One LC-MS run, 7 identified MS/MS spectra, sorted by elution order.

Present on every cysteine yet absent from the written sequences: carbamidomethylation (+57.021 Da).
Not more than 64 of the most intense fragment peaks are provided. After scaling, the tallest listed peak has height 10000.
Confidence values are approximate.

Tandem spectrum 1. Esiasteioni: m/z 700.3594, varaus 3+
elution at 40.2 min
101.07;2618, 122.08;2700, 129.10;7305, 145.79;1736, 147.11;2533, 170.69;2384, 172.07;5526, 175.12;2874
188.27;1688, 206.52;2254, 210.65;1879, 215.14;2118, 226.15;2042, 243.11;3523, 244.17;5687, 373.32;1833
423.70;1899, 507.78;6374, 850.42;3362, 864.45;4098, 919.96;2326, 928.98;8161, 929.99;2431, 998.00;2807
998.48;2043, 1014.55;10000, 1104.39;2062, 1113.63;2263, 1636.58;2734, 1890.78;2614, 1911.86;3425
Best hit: NGAEGENVSKVPESISEKPK
Probability correct: 0.90
Other possibilities: none
Share of listed intensity explained: 57% | Observed mass: 2098.056 Da | Residues whose order the peaks leave open: N1-G2, G5-K10, P12-K18
Fragment annotation: y1 +K 147.11 | y2 +P 244.17 | y9 1014.55 | y9++ 507.78 | y10 +V 1113.63 | y16++ 864.45 | y17++ +E 928.98 | b2 +NG 172.07 | b3 +A 243.11 | y1-H2O 129.10 | y2-H2O 226.15 | y17-H2O++ 919.96

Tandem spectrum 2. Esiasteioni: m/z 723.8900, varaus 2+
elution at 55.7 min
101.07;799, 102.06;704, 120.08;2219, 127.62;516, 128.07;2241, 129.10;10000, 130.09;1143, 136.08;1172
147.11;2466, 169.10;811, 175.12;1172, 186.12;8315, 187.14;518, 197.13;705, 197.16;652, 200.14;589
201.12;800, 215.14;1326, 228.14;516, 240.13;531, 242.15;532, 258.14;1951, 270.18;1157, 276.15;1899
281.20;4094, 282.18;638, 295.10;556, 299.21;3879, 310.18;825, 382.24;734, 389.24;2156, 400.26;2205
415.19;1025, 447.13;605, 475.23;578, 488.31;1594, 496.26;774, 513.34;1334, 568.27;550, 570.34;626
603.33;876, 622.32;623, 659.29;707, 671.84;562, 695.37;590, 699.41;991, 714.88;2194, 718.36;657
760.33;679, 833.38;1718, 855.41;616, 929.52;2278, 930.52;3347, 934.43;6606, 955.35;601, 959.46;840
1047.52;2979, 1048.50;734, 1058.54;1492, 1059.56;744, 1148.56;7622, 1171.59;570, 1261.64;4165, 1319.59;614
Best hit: GKLTLTDDDVIEK
Probability correct: 0.99
Other possibilities: none
Share of listed intensity explained: 72% | Organism: Marchantia polymorpha | Observed mass: 1445.765 Da | Residues whose order the peaks leave open: none
Fragment annotation: y1 +K 147.11 | y2 +E 276.15 | y3 +I 389.24 | y4 +V 488.31 | y5 +D 603.33 | y6 +D 718.36 | y7 +D 833.38 | y8 +T 934.43 | y9 +L 1047.52 | y10 +T 1148.56 | y11 +L 1261.64 | y12++ +K 695.37 | b2 +GK 186.12 | b3 +L 299.21 | b4 +T 400.26 | b5 +L 513.34 | b9 959.46 | b10 +V 1058.54 | y1-H2O 129.10 | y1-NH3 130.09 | y2-H2O 258.14 | y11-H2O++ 622.32 | b2-NH3 169.10 | b3-H2O 281.20 | b3-NH3 282.18 | b4-H2O 382.24 | prec-H2O++ 714.88 | int LT-CO 187.14 | int LT-H2O 197.13 | int LT 215.14 | int TDDD 447.13 | imm. E 102.06

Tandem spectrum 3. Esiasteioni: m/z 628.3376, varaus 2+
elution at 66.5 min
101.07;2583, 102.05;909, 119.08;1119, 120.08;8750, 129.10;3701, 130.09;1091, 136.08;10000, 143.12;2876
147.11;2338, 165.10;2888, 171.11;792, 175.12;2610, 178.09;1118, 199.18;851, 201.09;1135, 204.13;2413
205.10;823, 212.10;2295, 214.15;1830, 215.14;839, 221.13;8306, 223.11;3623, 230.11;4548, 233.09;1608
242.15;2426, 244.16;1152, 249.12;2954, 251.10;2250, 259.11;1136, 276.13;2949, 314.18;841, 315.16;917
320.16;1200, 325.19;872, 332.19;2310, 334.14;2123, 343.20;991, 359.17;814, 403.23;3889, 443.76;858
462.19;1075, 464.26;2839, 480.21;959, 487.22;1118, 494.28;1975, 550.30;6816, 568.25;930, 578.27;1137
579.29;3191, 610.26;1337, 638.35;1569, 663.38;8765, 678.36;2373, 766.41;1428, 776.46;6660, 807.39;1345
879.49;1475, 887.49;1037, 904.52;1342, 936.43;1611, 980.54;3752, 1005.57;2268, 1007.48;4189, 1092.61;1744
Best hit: YSTQIIFAQGK
Probability correct: 0.99
Other possibilities: none
Share of listed intensity explained: 60% | Observed mass: 1254.661 Da | Residues whose order the peaks leave open: none
Fragment annotation: y1 +K 147.11 | y2 +G 204.13 | y3 +Q 332.19 | y4 +A 403.23 | y5 +F 550.30 | y6 +I 663.38 | y7 +I 776.46 | y8 +Q 904.52 | y9 +T 1005.57 | y10 +S 1092.61 | b2 +YS 251.10 | b4 +TQ 480.21 | y1-H2O 129.10 | y1-NH3 130.09 | y3-H2O 314.18 | y3-NH3 315.16 | y8-NH3 887.49 | y9-H2O++ 494.28 | b2-H2O 233.09 | b3-H2O 334.14 | b4-H2O 462.19 | a2 223.11 | int TQ-H2O 212.10 | int QI-CO 214.15 | int TQ 230.11 | int QI 242.15 | int TQI-H2O 325.19 | int TQI 343.20 | imm. Q 101.07 | imm. F 120.08 | imm. Y 136.08

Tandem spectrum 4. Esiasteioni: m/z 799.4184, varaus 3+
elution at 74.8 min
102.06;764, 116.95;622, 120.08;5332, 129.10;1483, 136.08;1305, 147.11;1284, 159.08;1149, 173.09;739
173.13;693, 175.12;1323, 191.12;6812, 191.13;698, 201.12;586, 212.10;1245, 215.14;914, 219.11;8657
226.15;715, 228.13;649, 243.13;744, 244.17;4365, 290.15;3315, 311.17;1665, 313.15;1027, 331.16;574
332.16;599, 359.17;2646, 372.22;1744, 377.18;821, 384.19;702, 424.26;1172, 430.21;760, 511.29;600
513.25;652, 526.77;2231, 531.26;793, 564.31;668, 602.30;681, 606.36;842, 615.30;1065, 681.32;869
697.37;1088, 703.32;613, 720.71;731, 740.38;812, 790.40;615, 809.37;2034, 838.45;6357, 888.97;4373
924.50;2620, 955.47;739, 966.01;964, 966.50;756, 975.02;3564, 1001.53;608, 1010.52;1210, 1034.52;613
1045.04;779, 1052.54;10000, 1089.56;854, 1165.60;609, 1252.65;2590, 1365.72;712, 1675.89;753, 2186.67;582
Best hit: AFASATATPVNISLPPKDGADGAPK
Probability correct: 0.99
Other possibilities: none
Share of listed intensity explained: 83% | Organism: Marchantia polymorpha | Observed mass: 2395.233 Da | Residues whose order the peaks leave open: A1-F2, P9-V10, P16-D18, G19-D21, G22-A23
Fragment annotation: y1 +K 147.11 | y2 +P 244.17 | y4 +GA 372.22 | y7 +GAD 615.30 | y10 +PKD 955.47 | y11 +P 1052.54 | y11++ 526.77 | y12 +L 1165.60 | y13 +S 1252.65 | y14 +I 1365.72 | y15++ +N 740.38 | y17 +PV 1675.89 | y17++ 838.45 | y18++ +T 888.97 | y19++ +A 924.50 | y20++ +T 975.02 | y21++ +A 1010.52 | y23++ +AS 1089.56 | b2 +AF 219.11 | b3 +A 290.15 | b4 +S 377.18 | y1-H2O 129.10 | y2-H2O 226.15 | y11-H2O 1034.52 | y20-H2O++ 966.01 | y20-NH3++ 966.50 | y21-H2O++ 1001.53 | y22-H2O++ 1045.04 | b4-H2O 359.17 | b5-H2O 430.21 | b6-H2O 531.26 | b7-H2O 602.30 | b8-H2O 703.32 | a2 191.12 | int AS 159.08 | int AT 173.09 | int IS-CO 173.13 | int IS 201.12 | int NI 228.13 | int PVN 311.17 | int ASAT 331.16 | int PVNI 424.26 | int PVNIS 511.29 | imm. F 120.08

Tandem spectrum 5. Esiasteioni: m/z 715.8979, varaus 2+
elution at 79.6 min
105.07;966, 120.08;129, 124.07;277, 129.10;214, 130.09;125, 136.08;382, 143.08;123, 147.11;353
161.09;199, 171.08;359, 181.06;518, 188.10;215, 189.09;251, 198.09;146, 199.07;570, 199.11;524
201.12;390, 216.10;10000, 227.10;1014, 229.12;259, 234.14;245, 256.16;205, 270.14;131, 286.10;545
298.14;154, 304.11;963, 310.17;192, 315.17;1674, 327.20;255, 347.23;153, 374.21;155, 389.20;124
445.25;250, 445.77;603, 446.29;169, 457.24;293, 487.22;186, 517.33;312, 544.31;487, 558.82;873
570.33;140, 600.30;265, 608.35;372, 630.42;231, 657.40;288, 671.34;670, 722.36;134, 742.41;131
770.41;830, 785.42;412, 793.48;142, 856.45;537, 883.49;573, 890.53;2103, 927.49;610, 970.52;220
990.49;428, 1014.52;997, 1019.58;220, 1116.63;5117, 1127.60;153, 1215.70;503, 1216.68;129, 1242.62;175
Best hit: SQVPEPYLAVISK
Probability correct: 0.99
Other possibilities: none
Share of listed intensity explained: 72% | Organism: Marchantia polymorpha | Observed mass: 1429.781 Da | Residues whose order the peaks leave open: S1-Q2
Fragment annotation: y1 +K 147.11 | y2 +S 234.14 | y3 +I 347.23 | y4 +V 446.29 | y5 +A 517.33 | y6 +L 630.42 | y7 +Y 793.48 | y8 +P 890.53 | y8++ 445.77 | y9 +E 1019.58 | y10 +P 1116.63 | y10++ 558.82 | y11 +V 1215.70 | y11++ 608.35 | b2 +SQ 216.10 | b3 +V 315.17 | y1-H2O 129.10 | y1-NH3 130.09 | b2-H2O 198.09 | b2-NH3 199.07 | b3-NH3 298.14 | a2 188.10 | int PE-CO 199.11 | int IS 201.12 | int PE 227.10 | int PYL 374.21 | int PYLA 445.25 | int PEPY 487.22 | int PYLAV 544.31 | int PEPYL 600.30 | int PYLAVI 657.40 | int PEPYLA 671.34 | imm. Y 136.08

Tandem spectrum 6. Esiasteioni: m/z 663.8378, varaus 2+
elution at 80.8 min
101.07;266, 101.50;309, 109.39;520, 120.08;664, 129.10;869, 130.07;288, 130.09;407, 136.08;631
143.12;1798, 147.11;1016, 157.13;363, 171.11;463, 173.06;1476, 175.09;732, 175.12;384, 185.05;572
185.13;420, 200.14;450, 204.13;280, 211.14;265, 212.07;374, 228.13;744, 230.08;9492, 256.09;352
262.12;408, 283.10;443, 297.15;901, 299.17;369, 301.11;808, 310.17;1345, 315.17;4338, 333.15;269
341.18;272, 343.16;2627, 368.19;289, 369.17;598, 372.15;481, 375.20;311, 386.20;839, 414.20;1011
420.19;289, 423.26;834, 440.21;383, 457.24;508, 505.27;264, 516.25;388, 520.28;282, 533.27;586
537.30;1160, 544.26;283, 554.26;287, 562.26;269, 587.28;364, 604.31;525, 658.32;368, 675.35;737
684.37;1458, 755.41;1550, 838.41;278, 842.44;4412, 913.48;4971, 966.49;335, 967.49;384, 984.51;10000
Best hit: DGGIAASAFNLYK
Probability correct: 0.99
Other possibilities: none
Share of listed intensity explained: 82% | Organism: Marchantia polymorpha | Observed mass: 1325.661 Da | Residues whose order the peaks leave open: D1-G2
Fragment annotation: y1 +K 147.11 | y2 +Y 310.17 | y3 +L 423.26 | y4 +N 537.30 | y5 +F 684.37 | y6 +A 755.41 | y7 +S 842.44 | y8 +A 913.48 | y8++ 457.24 | y9 +A 984.51 | b2 +DG 173.06 | b3 +G 230.08 | b4 +I 343.16 | b5 +A 414.20 | y1-H2O 129.10 | y1-NH3 130.09 | y4-NH3 520.28 | y9-H2O 966.49 | y9-NH3 967.49 | b3-H2O 212.07 | a4 315.17 | a5 386.20 | int GI-CO 143.12 | int IA-CO 157.13 | int GI 171.11 | int IA 185.13 | int NL-CO 200.14 | int NL 228.13 | int FN 262.12 | int GGIA 299.17 | int FNL 375.20 | int SAFN 420.19 | imm. F 120.08 | imm. Y 136.08

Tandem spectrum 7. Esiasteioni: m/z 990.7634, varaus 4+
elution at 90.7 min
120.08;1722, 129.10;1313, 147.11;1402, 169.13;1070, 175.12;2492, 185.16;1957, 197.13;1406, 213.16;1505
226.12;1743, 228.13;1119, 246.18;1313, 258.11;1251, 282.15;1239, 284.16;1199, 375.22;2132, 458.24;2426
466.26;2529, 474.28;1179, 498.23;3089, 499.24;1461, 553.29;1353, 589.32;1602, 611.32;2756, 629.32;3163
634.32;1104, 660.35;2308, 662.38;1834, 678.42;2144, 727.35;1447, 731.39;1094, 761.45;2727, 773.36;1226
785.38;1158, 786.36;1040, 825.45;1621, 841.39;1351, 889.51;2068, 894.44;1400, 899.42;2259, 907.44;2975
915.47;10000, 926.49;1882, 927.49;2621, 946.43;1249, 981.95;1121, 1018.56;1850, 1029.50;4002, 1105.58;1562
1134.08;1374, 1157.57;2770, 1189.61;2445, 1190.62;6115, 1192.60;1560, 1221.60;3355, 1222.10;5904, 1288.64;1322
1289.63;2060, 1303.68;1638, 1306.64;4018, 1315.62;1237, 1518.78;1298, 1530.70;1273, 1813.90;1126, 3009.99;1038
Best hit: LVPPSLAPVVQESSNPPSFSIPVSTNSAQNPSAADVEVK
Probability correct: 0.90
Other possibilities: none
Share of listed intensity explained: 48% | Observed mass: 3959.024 Da | Residues whose order the peaks leave open: L1-V2, P3-A7, P8-N15, P16-I21, P22-A28, P31-S32
Fragment annotation: y1 +K 147.11 | y2 +V 246.18 | y3 +E 375.22 | y4 +V 474.28 | y5 +D 589.32 | y6 +A 660.35 | y7 +A 731.39 | y9 +PS 915.47 | y9++ 458.24 | y10 +N 1029.50 | y11 +Q 1157.57 | y18 1813.90 | y18++ 907.44 | y24++ 1221.60 | b2 +LV 213.16 | b7 678.42 | b15 1518.78 | y1-H2O 129.10 | a2 185.16 | int AAD 258.11 | int PPS 282.15 | int PVS 284.16 | int PPSLA 466.26 | int PVVQE 553.29 | int PPSFSI 629.32 | imm. F 120.08 | y24++ M+1 1222.10

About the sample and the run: Biological source: Marchantia polymorpha. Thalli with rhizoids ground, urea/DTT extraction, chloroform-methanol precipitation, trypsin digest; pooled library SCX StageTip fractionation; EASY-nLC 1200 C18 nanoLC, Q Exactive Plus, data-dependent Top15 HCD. Sample conditions: run type: fraction series; material: thallus with rhizoids; pooled conditions: Tak-1, Tak-2, Mpfer-1, Mpmri-1; extract: strong cation exchange fractionation; fraction: SCX fraction 6. Proteins were digested with trypsin. These are HCD spectra acquired on Q Exactive Plus.